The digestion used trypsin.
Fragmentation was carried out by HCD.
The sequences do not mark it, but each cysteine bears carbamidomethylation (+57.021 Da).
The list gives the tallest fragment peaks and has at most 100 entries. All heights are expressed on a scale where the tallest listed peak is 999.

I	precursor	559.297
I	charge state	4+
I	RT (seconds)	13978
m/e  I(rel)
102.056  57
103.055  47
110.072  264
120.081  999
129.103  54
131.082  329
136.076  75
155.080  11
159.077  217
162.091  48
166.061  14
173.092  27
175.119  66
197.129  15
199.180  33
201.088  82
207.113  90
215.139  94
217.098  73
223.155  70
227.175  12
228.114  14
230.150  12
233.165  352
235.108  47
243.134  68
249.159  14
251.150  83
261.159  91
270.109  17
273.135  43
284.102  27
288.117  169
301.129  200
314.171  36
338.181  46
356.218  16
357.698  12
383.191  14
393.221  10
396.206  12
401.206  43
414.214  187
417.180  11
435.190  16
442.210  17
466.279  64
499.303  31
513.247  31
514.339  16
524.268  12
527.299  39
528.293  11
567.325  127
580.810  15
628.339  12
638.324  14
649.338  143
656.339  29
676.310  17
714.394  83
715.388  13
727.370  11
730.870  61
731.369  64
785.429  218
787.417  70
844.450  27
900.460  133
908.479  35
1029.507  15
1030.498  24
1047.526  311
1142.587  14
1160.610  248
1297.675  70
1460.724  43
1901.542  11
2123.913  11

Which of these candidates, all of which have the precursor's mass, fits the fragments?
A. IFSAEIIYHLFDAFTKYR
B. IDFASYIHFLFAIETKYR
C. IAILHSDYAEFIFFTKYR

Answer: A

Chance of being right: 99%
Fragment assignments: 102.056 = immonium E | 110.072 = immonium H | 120.081 = immonium F | 131.082 = int(SA-CO) | 136.076 = immonium Y | 159.077 = int(SA) | 173.092 = int(AE-CO) | 175.119 = y1+ | 199.180 = int(II-CO) | 201.088 = int(AE) | 207.113 = int(FS-CO) | 215.139 = int(EI-CO) | 217.098 = int(FS-H2O) | 223.155 = int(HL-CO) | 227.175 = int(II) | 230.150 = int(TK) | 233.165 = a2+ | 235.108 = int(FS) | 243.134 = int(EI) | 251.150 = int(HL) | 261.159 = b2+ | 270.109 = int(SAE-H2O) | 273.135 = int(YH-CO) | 288.117 = int(SAE) | 301.129 = int(YH) | 314.171 = int(AEI) | 338.181 = y2+ | 356.218 = int(EII) | 357.698 = y5++ | 393.221 = y6++ | 401.206 = int(SAEI) | 414.214 = int(IYH) | 435.190 = int(FSAE) | 466.279 = y3+ | 513.247 = int(HLFD) | 524.268 = y8++ | 527.299 = int(IIYH) | 567.325 = y4+ | 580.810 = y9++ | 649.338 = y10++ | 714.394 = y5+ | 730.870 = y11++ | 731.369 = y11++ isotope | 785.429 = y6+ | 787.417 = y12++ | 900.460 = y7+ | 908.479 = y14++ | 1029.507 = y8-H2O+ | 1030.498 = y8-NH3+ | 1047.526 = y8+ | 1142.587 = y9-H2O+ | 1160.610 = y9+ | 1297.675 = y10+ | 1460.724 = y11+